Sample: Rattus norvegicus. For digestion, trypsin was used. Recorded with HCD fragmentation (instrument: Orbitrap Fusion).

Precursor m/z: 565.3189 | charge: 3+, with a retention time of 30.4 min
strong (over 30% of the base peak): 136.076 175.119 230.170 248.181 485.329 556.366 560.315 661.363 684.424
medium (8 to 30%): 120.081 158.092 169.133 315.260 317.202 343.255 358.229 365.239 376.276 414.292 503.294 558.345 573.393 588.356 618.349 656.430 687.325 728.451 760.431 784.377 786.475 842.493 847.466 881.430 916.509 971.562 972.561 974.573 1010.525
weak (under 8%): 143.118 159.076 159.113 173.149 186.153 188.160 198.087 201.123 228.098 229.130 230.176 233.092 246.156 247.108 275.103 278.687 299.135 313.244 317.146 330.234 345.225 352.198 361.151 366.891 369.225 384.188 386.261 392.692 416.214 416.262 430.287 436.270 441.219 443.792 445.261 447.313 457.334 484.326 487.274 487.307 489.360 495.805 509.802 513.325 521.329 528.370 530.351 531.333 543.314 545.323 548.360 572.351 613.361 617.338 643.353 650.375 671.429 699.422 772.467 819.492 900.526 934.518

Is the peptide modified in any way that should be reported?
Modified: yes (a TMT 6/10/11-plex tag on the N-terminus).

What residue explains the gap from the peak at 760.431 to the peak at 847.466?
Spacing 87.035 -> serine (S), residue mass 87.032.

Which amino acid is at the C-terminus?
R, that is, arginine.

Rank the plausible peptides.
(tmt)-IAAAQYSVTGSAVAR (very high, 99%)

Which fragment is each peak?
m/z 230.170: tag ion
m/z 485.329: b3
m/z 556.366: b4
m/z 661.363: y7
m/z 684.424: b5
m/z 136.076: imm(Y)
m/z 560.315: y6
m/z 175.119: y1
m/z 414.292: b2
m/z 343.255: b1
m/z 760.431: y8
m/z 847.466: y9
m/z 916.509: b7-H2O
m/z 503.294: y5
m/z 656.430: a5
m/z 315.260: a1
m/z 1010.525: y10
m/z 158.092: y1-NH3
m/z 229.130: y2-NH3
m/z 934.518: b7
m/z 416.262: y4
m/z 345.225: y3
m/z 528.370: a4
m/z 246.156: y2
m/z 457.334: a3
m/z 159.076: internal TG
m/z 201.123: internal VT
m/z 643.353: y7-H2O
m/z 317.146: internal TGSA

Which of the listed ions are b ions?
b1, b2, b3, b4, b5 and b7.

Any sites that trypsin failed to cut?
No.

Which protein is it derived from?
Clathrin coat assembly protein AP180 (Snap91, Q05140), residues 10 to 24.